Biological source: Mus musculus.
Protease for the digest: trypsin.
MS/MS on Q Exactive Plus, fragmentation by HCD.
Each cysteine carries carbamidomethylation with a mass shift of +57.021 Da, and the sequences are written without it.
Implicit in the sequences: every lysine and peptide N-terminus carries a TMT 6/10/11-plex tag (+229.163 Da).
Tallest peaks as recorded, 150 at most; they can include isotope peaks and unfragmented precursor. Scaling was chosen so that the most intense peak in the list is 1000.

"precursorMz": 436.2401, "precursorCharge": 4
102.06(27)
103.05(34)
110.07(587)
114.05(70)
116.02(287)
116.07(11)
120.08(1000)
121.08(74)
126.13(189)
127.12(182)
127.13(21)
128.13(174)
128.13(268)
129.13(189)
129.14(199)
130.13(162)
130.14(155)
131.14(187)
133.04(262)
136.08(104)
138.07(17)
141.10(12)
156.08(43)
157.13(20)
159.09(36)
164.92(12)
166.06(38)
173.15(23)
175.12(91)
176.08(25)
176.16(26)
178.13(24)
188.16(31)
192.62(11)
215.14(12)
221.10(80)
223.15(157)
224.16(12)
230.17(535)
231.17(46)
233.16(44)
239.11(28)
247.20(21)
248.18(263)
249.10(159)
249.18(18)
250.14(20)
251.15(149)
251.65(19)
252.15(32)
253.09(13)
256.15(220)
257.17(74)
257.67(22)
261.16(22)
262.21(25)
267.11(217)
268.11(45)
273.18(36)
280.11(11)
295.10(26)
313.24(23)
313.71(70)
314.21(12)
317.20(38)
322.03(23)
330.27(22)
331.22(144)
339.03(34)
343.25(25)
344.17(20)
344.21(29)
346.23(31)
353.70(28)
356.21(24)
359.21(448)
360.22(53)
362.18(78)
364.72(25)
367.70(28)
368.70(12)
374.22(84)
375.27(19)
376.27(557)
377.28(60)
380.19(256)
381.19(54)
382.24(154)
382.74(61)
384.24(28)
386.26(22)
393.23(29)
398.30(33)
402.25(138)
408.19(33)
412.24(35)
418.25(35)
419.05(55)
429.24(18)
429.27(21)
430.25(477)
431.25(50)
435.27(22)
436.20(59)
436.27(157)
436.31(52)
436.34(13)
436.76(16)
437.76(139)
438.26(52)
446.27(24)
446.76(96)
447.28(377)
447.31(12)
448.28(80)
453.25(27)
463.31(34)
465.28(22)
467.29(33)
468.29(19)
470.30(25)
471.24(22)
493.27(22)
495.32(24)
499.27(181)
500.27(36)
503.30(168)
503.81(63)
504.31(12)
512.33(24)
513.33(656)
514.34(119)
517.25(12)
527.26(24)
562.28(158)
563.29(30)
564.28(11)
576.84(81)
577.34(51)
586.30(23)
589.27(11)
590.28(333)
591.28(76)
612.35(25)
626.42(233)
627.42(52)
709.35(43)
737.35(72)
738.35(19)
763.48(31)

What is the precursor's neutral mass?
The neutral mass is 1740.931 Da, from (m/z − 1.00728) × 4.

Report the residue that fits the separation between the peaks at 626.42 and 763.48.
The step is 137.06; histidine (H) has residue mass 137.06 and matches it.

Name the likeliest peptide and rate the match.
EACFLEHLHK
P(correct): 0.99

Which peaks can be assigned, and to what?
120.08 -> imm. F | 513.33 -> y2 | 110.07 -> imm. H | 376.27 -> y1 | 230.17 -> tag ion | 430.25 -> b2 | 359.21 -> b1 | 590.28 -> b3 | 128.13 -> reporter | 133.04 -> imm. C(cam) | 380.19 -> internal LEH | 626.42 -> y3 | 267.11 -> internal EH | 129.14 -> reporter | 129.13 -> reporter | 126.13 -> reporter | 131.14 -> reporter | 127.12 -> reporter | 128.13 -> reporter | 503.30 -> y6^2+ | 130.13 -> reporter | 249.10 -> internal EH-H2O | 562.28 -> a3 | 223.15 -> internal HL-CO | 130.14 -> reporter | 382.24 -> y4^2+ | 251.15 -> internal HL | 331.22 -> a1 | 402.25 -> a2 | 514.34 -> y2 isotope | 446.76 -> y5^2+ | 576.84 -> y7^2+ | 362.18 -> internal LEH-H2O | 591.28 -> b3 isotope | 257.17 -> y2^2+ | 121.08 -> imm. F isotope | 737.35 -> b4 | 313.71 -> y3^2+ | 503.81 -> y6^2+ isotope | 382.74 -> y4^2+ isotope | 377.28 -> y1 isotope | 381.19 -> internal LEH isotope | 360.22 -> b1 isotope | 627.42 -> y3 isotope | 577.34 -> y7^2+ isotope | 431.25 -> b2 isotope | 231.17 -> tag ion isotope | 233.16 -> internal FL-CO | 709.35 -> a4 | 412.24 -> b2-H2O | 252.15 -> internal HL isotope | 763.48 -> y4 | 563.29 -> a3 isotope | 239.11 -> internal EH-CO | 102.06 -> imm. E | 495.32 -> y2-H2O | 527.26 -> internal FLEH | 261.16 -> internal FL | 493.27 -> internal LEHL | 257.67 -> y2^2+ isotope | 127.13 -> reporter | 738.35 -> b4 isotope | 517.25 -> internal EHLH | 314.21 -> y3^2+ isotope | 504.31 -> y6^2+ 2nd isotope | 224.16 -> internal HL-CO isotope | 564.28 -> a3 2nd isotope

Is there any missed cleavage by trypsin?
No, none.